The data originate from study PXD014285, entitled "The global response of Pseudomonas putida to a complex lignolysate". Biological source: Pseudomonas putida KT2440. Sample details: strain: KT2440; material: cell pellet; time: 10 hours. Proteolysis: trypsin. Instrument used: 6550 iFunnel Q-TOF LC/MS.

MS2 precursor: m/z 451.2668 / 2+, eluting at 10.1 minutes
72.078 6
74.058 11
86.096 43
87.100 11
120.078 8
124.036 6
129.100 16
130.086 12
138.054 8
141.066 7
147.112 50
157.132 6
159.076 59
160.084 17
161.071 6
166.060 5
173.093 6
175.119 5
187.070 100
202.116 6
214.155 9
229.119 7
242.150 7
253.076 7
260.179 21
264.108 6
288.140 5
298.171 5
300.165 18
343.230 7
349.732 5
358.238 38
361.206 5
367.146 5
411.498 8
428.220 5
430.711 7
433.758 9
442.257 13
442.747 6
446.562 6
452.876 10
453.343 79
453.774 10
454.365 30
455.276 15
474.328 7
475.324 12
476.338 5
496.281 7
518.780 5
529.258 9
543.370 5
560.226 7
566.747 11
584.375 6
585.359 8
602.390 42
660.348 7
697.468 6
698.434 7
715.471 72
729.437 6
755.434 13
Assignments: y1 = 147.112, y4 = 474.328, y5 = 602.390, y6 = 715.471, y6++ = 358.238, b2 = 187.070, b4 = 428.220, b5 = 529.258, b7 = 755.434, y1-NH3 = 130.086, y5-H2O = 584.375, y5-NH3 = 585.359, y6-H2O = 697.468, y6-NH3 = 698.434, y6-NH3++ = 349.732, a2 = 159.076, prec-H2O++ = 442.257, internal-LQ-CO = 214.155, internal-LQ = 242.150, imm L/I = 86.096
Peptide: GELQTLIK, probability 95%
Formula: C40H72N10O13 | Theoretical neutral mass: 900.5280 Da | Mass error: -10.0 ppm | Share of listed intensity explained: 53% | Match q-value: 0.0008 | Protein's organism: Pseudomonas putida